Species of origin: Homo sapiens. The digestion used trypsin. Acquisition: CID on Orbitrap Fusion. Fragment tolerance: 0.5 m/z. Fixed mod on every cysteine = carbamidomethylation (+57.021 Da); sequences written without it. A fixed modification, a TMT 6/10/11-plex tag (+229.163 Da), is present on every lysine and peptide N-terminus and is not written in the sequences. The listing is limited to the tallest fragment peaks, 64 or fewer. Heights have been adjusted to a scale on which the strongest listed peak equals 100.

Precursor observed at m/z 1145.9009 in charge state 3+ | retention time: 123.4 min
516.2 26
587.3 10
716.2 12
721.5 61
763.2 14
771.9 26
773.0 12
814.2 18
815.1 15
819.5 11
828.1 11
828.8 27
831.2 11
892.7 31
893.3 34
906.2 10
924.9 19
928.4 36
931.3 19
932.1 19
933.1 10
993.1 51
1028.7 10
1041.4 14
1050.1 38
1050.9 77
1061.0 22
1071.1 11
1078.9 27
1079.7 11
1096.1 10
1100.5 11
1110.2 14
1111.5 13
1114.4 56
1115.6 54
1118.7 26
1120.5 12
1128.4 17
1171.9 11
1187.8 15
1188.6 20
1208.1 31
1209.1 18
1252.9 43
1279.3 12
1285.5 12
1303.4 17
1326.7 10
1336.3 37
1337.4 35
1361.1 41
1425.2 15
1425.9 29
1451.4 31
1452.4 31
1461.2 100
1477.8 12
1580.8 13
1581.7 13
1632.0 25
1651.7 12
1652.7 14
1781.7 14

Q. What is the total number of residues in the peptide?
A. 28 amino acid residues.

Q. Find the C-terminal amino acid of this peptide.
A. Arginine, written R.

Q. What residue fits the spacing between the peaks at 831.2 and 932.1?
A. The spacing of 100.9 matches threonine (T), whose residue mass is 101.0.

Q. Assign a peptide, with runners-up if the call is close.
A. IKGSSPGIQDTLEAEDGAFETDEAPEDR
How sure: 99%

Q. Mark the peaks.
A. 516.2 -> y4, 716.2 -> y6, 831.2 -> y7, 932.1 -> y8, 1061.0 -> y9, 1208.1 -> y10, 1279.3 -> y11, 1336.3 -> y12, 1451.4 -> y13, 931.3 -> b5, 1326.7 -> b9, 721.5 -> b10^2+, 771.9 -> b11^2+, 893.3 -> b13^2+, 928.4 -> b14^2+, 993.1 -> b15^2+, 1050.9 -> b16^2+, 1078.9 -> b17^2+, 1114.4 -> b18^2+, 1187.8 -> b19^2+, 1303.4 -> b21^2+, 1361.1 -> b22^2+, 1425.2 -> b23^2+, 1461.2 -> b24^2+, 1041.4 -> b16-H2O^2+, 1252.9 -> y23^2+ or b20^2+, 933.1 -> y8 M+1, 1209.1 -> y10 M+1, 1337.4 -> y12 M+1

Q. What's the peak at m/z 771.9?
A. Assignment for m/z 771.9: b11^2+, i.e. the first 11 residues (IKGSSPGIQDT), charge 2+.

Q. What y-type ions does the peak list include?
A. y4, y6, y7, y8, y9, y10, y11, y12 and y13.

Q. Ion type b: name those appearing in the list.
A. b5, b9, b10, b11, b13, b14, b15, b16, b17, b18, b19, b21, b22, b23 and b24.

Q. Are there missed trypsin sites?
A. 1 left uncut: after K2.